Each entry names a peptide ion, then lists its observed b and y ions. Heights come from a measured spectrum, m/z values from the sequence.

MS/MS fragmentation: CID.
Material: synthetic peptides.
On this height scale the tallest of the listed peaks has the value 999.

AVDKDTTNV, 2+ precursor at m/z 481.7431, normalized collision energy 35
- {"mz": 171.113, "i": 225} "b2"
- {"mz": 232.129, "i": 151} "y2"
- {"mz": 265.134, "i": 1} "b5^2"
- {"mz": 286.140, "i": 53} "b3"
- {"mz": 333.177, "i": 64} "y3"
- {"mz": 366.182, "i": 4} "b7^2"
- {"mz": 396.690, "i": 18} "y7^2"
- {"mz": 414.235, "i": 310} "b4"
- {"mz": 423.204, "i": 252} "b8^2"
- {"mz": 434.225, "i": 21} "y4"
- {"mz": 446.225, "i": 51} "y8^2"
- {"mz": 529.262, "i": 26} "b5"
- {"mz": 549.251, "i": 37} "y5"
- {"mz": 630.309, "i": 97} "b6"
- {"mz": 677.346, "i": 79} "y6"
- {"mz": 731.357, "i": 290} "b7"
- {"mz": 792.373, "i": 999} "y7"
- {"mz": 845.400, "i": 316} "b8"
- {"mz": 891.442, "i": 5} "y8"

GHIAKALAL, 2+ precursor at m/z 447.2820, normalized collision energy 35
- {"mz": 132.102, "i": 35} "y1"
- {"mz": 190.108, "i": 1} "b4^2"
- {"mz": 195.088, "i": 934} "b2"
- {"mz": 203.139, "i": 132} "y2"
- {"mz": 254.156, "i": 1} "b5^2"
- {"mz": 258.181, "i": 6} "y5^2"
- {"mz": 308.172, "i": 621} "b3"
- {"mz": 316.223, "i": 20} "y3"
- {"mz": 346.216, "i": 154} "b7^2"
- {"mz": 350.242, "i": 103} "y7^2"
- {"mz": 379.209, "i": 137} "b4"
- {"mz": 381.735, "i": 635} "b8^2"
- {"mz": 387.260, "i": 23} "y4"
- {"mz": 418.771, "i": 93} "y8^2"
- {"mz": 507.304, "i": 42} "b5"
- {"mz": 515.355, "i": 122} "y5"
- {"mz": 578.341, "i": 124} "b6"
- {"mz": 586.392, "i": 912} "y6"
- {"mz": 691.425, "i": 258} "b7"
- {"mz": 699.476, "i": 999} "y7"
- {"mz": 762.462, "i": 191} "b8"

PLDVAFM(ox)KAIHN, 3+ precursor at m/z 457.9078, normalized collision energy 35
- {"mz": 133.061, "i": 5} "y1"
- {"mz": 192.106, "i": 1} "y3^2"
- {"mz": 211.144, "i": 71} "b2"
- {"mz": 270.120, "i": 31} "y2"
- {"mz": 326.171, "i": 71} "b3"
- {"mz": 365.189, "i": 31} "y6^2"
- {"mz": 383.204, "i": 89} "y3"
- {"mz": 425.239, "i": 45} "b4"
- {"mz": 438.723, "i": 999} "y7^2"
- {"mz": 459.741, "i": 1} "b8^2"
- {"mz": 474.242, "i": 38} "y8^2"
- {"mz": 495.260, "i": 10} "b9^2"
- {"mz": 496.277, "i": 36} "b5"
- {"mz": 523.776, "i": 69} "y9^2"
- {"mz": 551.802, "i": 24} "b10^2"
- {"mz": 581.290, "i": 395} "y10^2"
- {"mz": 582.336, "i": 98} "y5"
- {"mz": 620.331, "i": 92} "b11^2"
- {"mz": 637.832, "i": 168} "y11^2"
- {"mz": 643.345, "i": 38} "b6"
- {"mz": 729.371, "i": 22} "y6"
- {"mz": 790.380, "i": 4} "b7"
- {"mz": 876.440, "i": 4} "y7"
- {"mz": 918.475, "i": 1} "b8"
- {"mz": 947.477, "i": 5} "y8"
- {"mz": 989.512, "i": 4} "b9"
- {"mz": 1102.597, "i": 2} "b10"

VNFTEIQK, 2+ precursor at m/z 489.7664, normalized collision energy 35
- {"mz": 147.113, "i": 26} "y1"
- {"mz": 214.119, "i": 310} "b2"
- {"mz": 259.153, "i": 2} "y4^2"
- {"mz": 275.171, "i": 31} "y2"
- {"mz": 309.676, "i": 1} "y5^2"
- {"mz": 361.187, "i": 143} "b3"
- {"mz": 383.211, "i": 44} "y6^2"
- {"mz": 388.255, "i": 57} "y3"
- {"mz": 440.232, "i": 55} "y7^2"
- {"mz": 462.235, "i": 37} "b4"
- {"mz": 517.298, "i": 147} "y4"
- {"mz": 591.277, "i": 22} "b5"
- {"mz": 618.346, "i": 356} "y5"
- {"mz": 704.361, "i": 26} "b6"
- {"mz": 765.414, "i": 999} "y6"
- {"mz": 832.420, "i": 68} "b7"
- {"mz": 879.457, "i": 125} "y7"

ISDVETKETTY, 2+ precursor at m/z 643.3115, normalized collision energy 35
- {"mz": 182.081, "i": 47} "y1"
- {"mz": 201.123, "i": 76} "b2"
- {"mz": 283.129, "i": 317} "y2"
- {"mz": 316.150, "i": 274} "b3"
- {"mz": 321.161, "i": 1} "y5^2"
- {"mz": 384.177, "i": 44} "y3"
- {"mz": 387.206, "i": 397} "b7^2"
- {"mz": 415.219, "i": 219} "b4"
- {"mz": 436.206, "i": 8} "y7^2"
- {"mz": 451.727, "i": 11} "b8^2"
- {"mz": 485.740, "i": 9} "y8^2"
- {"mz": 502.251, "i": 72} "b9^2"
- {"mz": 513.219, "i": 69} "y4"
- {"mz": 544.261, "i": 999} "b5"
- {"mz": 552.775, "i": 293} "b10^2"
- {"mz": 586.770, "i": 58} "y10^2"
- {"mz": 645.309, "i": 10} "b6"
- {"mz": 742.362, "i": 668} "y6"
- {"mz": 773.404, "i": 91} "b7"
- {"mz": 871.404, "i": 913} "y7"
- {"mz": 902.447, "i": 166} "b8"
- {"mz": 970.473, "i": 187} "y8"
- {"mz": 1003.494, "i": 490} "b9"
- {"mz": 1085.500, "i": 383} "y9"
- {"mz": 1104.542, "i": 454} "b10"
- {"mz": 1172.532, "i": 136} "y10"

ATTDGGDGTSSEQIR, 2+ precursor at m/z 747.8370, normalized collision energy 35
- {"mz": 274.140, "i": 15} "b3"
- {"mz": 288.203, "i": 103} "y2"
- {"mz": 389.167, "i": 116} "b4"
- {"mz": 416.262, "i": 209} "y3"
- {"mz": 439.222, "i": 10} "y8^2"
- {"mz": 446.188, "i": 101} "b5"
- {"mz": 496.736, "i": 4} "y9^2"
- {"mz": 503.210, "i": 38} "b6"
- {"mz": 525.247, "i": 14} "y10^2"
- {"mz": 545.304, "i": 232} "y4"
- {"mz": 553.757, "i": 62} "y11^2"
- {"mz": 611.271, "i": 127} "y12^2"
- {"mz": 618.237, "i": 338} "b7"
- {"mz": 632.336, "i": 412} "y5"
- {"mz": 661.795, "i": 999} "y13^2"
- {"mz": 675.258, "i": 49} "b8"
- {"mz": 712.318, "i": 105} "y14^2"
- {"mz": 719.368, "i": 839} "y6"
- {"mz": 776.306, "i": 137} "b9"
- {"mz": 820.416, "i": 276} "y7"
- {"mz": 863.338, "i": 90} "b10"
- {"mz": 877.437, "i": 878} "y8"
- {"mz": 950.370, "i": 41} "b11"
- {"mz": 992.464, "i": 310} "y9"
- {"mz": 1049.486, "i": 333} "y10"
- {"mz": 1079.412, "i": 75} "b12"
- {"mz": 1106.507, "i": 523} "y11"
- {"mz": 1207.471, "i": 88} "b13"
- {"mz": 1221.534, "i": 235} "y12"
- {"mz": 1320.555, "i": 146} "b14"
- {"mz": 1322.582, "i": 77} "y13"

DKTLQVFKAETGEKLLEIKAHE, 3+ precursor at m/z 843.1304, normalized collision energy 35
- {"mz": 244.129, "i": 35} "b2"
- {"mz": 285.119, "i": 238} "y2"
- {"mz": 299.171, "i": 14} "y5^2"
- {"mz": 343.198, "i": 69} "b6^2"
- {"mz": 345.177, "i": 13} "b3"
- {"mz": 356.156, "i": 228} "y3"
- {"mz": 420.235, "i": 22} "y7^2"
- {"mz": 458.261, "i": 91} "b4"
- {"mz": 476.777, "i": 23} "y8^2"
- {"mz": 484.251, "i": 315} "y4"
- {"mz": 516.298, "i": 50} "b9^2"
- {"mz": 540.824, "i": 103} "y9^2"
- {"mz": 586.320, "i": 92} "b5"
- {"mz": 597.336, "i": 477} "y5"
- {"mz": 605.346, "i": 46} "y10^2"
- {"mz": 633.856, "i": 80} "y11^2"
- {"mz": 659.854, "i": 99} "b12^2"
- {"mz": 684.380, "i": 497} "y12^2"
- {"mz": 685.388, "i": 355} "b6"
- {"mz": 724.375, "i": 150} "b13^2"
- {"mz": 726.378, "i": 407} "y6"
- {"mz": 748.901, "i": 172} "y13^2"
- {"mz": 784.420, "i": 653} "y14^2"
- {"mz": 788.422, "i": 886} "b14^2"
- {"mz": 832.456, "i": 189} "b7"
- {"mz": 848.467, "i": 90} "y15^2"
- {"mz": 901.507, "i": 281} "b16^2"
- {"mz": 922.002, "i": 623} "y16^2"
- {"mz": 952.546, "i": 484} "y8"
- {"mz": 960.551, "i": 379} "b8"
- {"mz": 966.028, "i": 273} "b17^2"
- {"mz": 971.536, "i": 532} "y17^2"
- {"mz": 1022.570, "i": 454} "b18^2"
- {"mz": 1031.588, "i": 82} "b9"
- {"mz": 1035.565, "i": 507} "y18^2"
- {"mz": 1080.641, "i": 127} "y9"
- {"mz": 1086.617, "i": 422} "b19^2"
- {"mz": 1092.107, "i": 341} "y19^2"
- {"mz": 1142.631, "i": 999} "y20^2"
- {"mz": 1160.631, "i": 305} "b10"
- {"mz": 1190.665, "i": 249} "b21^2"
- {"mz": 1206.678, "i": 39} "y21^2"
- {"mz": 1209.684, "i": 25} "y10"
- {"mz": 1261.679, "i": 61} "b11"
- {"mz": 1266.705, "i": 40} "y11"
- {"mz": 1318.700, "i": 18} "b12"
- {"mz": 1367.753, "i": 84} "y12"
- {"mz": 1447.743, "i": 95} "b13"
- {"mz": 1496.796, "i": 17} "y13"
- {"mz": 1567.833, "i": 28} "y14"
- {"mz": 1575.838, "i": 5} "b14"
- {"mz": 1695.928, "i": 19} "y15"
- {"mz": 1802.006, "i": 34} "b16"
- {"mz": 1842.996, "i": 6} "y16"

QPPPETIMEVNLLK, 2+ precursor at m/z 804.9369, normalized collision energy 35
- {"mz": 260.197, "i": 24} "y2"
- {"mz": 323.171, "i": 1} "b3"
- {"mz": 373.281, "i": 37} "y3"
- {"mz": 420.224, "i": 9} "b4"
- {"mz": 423.741, "i": 10} "y7^2"
- {"mz": 480.283, "i": 29} "y8^2"
- {"mz": 487.324, "i": 140} "y4"
- {"mz": 549.267, "i": 14} "b5"
- {"mz": 586.392, "i": 60} "y5"
- {"mz": 595.328, "i": 13} "y10^2"
- {"mz": 643.855, "i": 34} "y11^2"
- {"mz": 650.314, "i": 15} "b6"
- {"mz": 692.381, "i": 999} "y12^2"
- {"mz": 715.435, "i": 100} "y6"
- {"mz": 763.398, "i": 45} "b7"
- {"mz": 846.475, "i": 349} "y7"
- {"mz": 894.439, "i": 11} "b8"
- {"mz": 959.559, "i": 87} "y8"
- {"mz": 1023.482, "i": 15} "b9"
- {"mz": 1060.607, "i": 99} "y9"
- {"mz": 1122.550, "i": 20} "b10"
- {"mz": 1189.650, "i": 20} "y10"
- {"mz": 1236.593, "i": 12} "b11"
- {"mz": 1286.702, "i": 35} "y11"
- {"mz": 1349.677, "i": 28} "b12"
- {"mz": 1383.755, "i": 66} "y12"
- {"mz": 1462.761, "i": 28} "b13"
- {"mz": 1480.808, "i": 7} "y13"